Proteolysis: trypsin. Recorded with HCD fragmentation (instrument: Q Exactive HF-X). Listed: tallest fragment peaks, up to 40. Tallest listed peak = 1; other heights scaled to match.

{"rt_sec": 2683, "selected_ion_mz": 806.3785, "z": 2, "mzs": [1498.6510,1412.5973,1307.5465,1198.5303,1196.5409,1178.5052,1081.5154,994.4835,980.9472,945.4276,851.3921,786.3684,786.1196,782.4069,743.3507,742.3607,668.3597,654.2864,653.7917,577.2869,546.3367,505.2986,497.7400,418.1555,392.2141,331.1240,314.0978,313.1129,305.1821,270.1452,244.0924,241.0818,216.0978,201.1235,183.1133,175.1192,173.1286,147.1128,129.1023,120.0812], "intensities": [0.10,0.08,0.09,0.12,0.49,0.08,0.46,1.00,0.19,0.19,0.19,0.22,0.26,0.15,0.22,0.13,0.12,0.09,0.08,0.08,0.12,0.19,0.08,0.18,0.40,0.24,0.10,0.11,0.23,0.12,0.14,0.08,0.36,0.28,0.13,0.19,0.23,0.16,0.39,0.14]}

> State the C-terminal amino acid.
K (lysine).

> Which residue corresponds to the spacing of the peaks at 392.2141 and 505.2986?
The gap is 113.0845, which matches leucine or isoleucine (L/I), residue mass 113.0841.

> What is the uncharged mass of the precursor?
1610.742 Da, from (m/z − 1.00728) × 2.

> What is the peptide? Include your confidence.
ISSQDSPDNYLSGTK
Match probability: 99%

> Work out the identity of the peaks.
147.1128 (y1 +K), 305.1821 (y3 +GT), 392.2141 (y4 +S), 505.2986 (y5 +L), 668.3597 (y6 +Y), 782.4069 (y7 +N), 994.4835 (y9 +PD), 1081.5154 (y10 +S), 1196.5409 (y11 +D), 201.1235 (b2 +IS), 129.1023 (y1-18), 654.2864 (y12-17^2), 183.1133 (b2-18), 270.1452 (b3-18), 173.1286 (a2), 216.0978 (internal SQ), 244.0924 (internal QD), 313.1129 (internal SQD-18), 331.1240 (internal SQD), 418.1555 (internal SSQD)

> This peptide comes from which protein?
Cell division cycle-associated protein 2 (Cdca2, Q14B71), residues 205 to 219.

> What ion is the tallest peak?
The peak at m/z 994.4835 is assigned to y9, which represents the last 9 residues (PDNYLSGTK), charge 1+.

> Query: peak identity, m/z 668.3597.
That's y6 at m/z 668.3597, in other words the last 6 residues (YLSGTK), charge 1+.

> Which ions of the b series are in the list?
b2.